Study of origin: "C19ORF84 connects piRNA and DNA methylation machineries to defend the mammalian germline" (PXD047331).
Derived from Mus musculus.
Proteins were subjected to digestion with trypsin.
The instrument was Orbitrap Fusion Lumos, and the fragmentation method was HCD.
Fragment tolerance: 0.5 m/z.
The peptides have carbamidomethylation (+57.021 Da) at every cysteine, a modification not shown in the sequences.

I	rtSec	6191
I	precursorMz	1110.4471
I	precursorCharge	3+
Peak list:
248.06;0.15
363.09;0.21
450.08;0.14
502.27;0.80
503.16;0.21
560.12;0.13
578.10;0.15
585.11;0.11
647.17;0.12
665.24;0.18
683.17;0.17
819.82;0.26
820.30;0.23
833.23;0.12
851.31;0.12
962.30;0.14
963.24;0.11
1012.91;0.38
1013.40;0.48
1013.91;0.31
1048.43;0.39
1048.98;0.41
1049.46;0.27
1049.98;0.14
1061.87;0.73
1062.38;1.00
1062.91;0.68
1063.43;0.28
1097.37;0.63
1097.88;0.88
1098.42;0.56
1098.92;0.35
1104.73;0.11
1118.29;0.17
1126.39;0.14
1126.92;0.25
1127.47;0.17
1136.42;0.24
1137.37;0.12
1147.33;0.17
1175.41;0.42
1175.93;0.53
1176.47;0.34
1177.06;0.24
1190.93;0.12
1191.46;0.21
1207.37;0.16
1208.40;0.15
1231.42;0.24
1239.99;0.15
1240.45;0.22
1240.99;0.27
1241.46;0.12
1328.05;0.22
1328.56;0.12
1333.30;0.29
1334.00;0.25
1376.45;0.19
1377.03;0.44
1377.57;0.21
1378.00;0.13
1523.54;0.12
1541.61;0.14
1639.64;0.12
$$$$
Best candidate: CSDSQSWEGVAPEEEPCAENRLDT(+79.97)PEEK
Probability: 98%
Modified residues: phosphorylation on T24
Chemical formula: C132H202N37O58PS2
Monoisotopic mass: 3328.3173 Da
Precursor error: +0.6 ppm
Explained intensity: 49%
Bonds covered: 15 of 27
Peak assignments: 248.06 b2; 363.09 b3; 450.08 b4; 502.27 y4; 503.16 y4 13C; 560.12 b5-H2O; 578.10 b5; 647.17 b6-H2O; 665.24 b6; 683.17 y5; 819.82 y13++; 833.23 b7-H2O; 851.31 b7; 962.30 b8-H2O; 963.24 b8-H2O 13C; 1013.40 y16++; 1048.43 y18-H3PO4++; 1062.38 y17++; 1097.88 y18++; 1104.73 parent-H2O+++; 1118.29 b10-H2O; 1136.42 b10; 1137.37 b10 13C; 1147.33 y19++; 1175.93 y20++; 1207.37 b11; 1208.40 b11 13C; 1240.45 y21++; 1333.30 y22++; 1377.03 y23++; 1523.54 y12-H2O; 1541.61 y12